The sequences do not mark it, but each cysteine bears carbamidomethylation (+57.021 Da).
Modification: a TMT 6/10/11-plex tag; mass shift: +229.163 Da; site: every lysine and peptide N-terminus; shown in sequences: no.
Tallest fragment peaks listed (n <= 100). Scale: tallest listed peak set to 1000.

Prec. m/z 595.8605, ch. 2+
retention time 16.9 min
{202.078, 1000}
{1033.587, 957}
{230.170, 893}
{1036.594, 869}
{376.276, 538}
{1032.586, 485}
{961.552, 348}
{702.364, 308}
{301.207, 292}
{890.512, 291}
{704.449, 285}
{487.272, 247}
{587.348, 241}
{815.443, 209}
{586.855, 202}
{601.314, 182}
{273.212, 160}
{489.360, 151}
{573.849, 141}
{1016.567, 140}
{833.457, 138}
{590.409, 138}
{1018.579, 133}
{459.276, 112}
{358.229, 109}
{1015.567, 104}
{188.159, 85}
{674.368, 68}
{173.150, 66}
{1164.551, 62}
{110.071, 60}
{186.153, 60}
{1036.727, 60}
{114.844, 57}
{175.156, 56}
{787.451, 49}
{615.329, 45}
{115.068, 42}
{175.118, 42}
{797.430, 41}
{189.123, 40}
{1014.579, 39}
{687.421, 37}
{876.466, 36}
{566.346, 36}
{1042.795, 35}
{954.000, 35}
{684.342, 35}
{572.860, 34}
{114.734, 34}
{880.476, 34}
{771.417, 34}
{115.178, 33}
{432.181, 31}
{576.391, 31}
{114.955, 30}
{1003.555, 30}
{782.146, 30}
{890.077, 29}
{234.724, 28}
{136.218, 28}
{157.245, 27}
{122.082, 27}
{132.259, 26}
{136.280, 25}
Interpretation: AGENTLK
Certainty: 99%
PTMs: only the fixed ones
Molecular formula: C46[13C]8H93N11[15N]2O16
Precursor error: -0.7 ppm
Explained intensity: 44%
Bonds covered: 6 of 6
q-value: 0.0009
Order not fixed by the main ion series: none
Annotation:
m/z 230.170: tag ion
m/z 376.276: y1
m/z 702.364: b5
m/z 301.207: b1
m/z 890.512: y6
m/z 704.449: y4
m/z 487.272: b3
m/z 587.348: precursor-NH3++
m/z 815.443: b6
m/z 586.855: precursor-H2O++
m/z 601.314: b4
m/z 273.212: a1
m/z 489.360: y2
m/z 590.409: y3
m/z 459.276: a3
m/z 358.229: b2
m/z 674.368: a5
m/z 787.451: a6
m/z 797.430: b6-H2O
m/z 687.421: y4-NH3

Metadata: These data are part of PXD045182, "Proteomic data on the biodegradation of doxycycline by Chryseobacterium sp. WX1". Sampled organism(s): Chryseobacterium sp. P567. Sample conditions: strain: WX1; material: cells; time: 24 h; medium: doxycycline degradation medium. The enzyme used for digestion was trypsin. How were the spectra acquired? On Orbitrap Exploris 480, using HCD.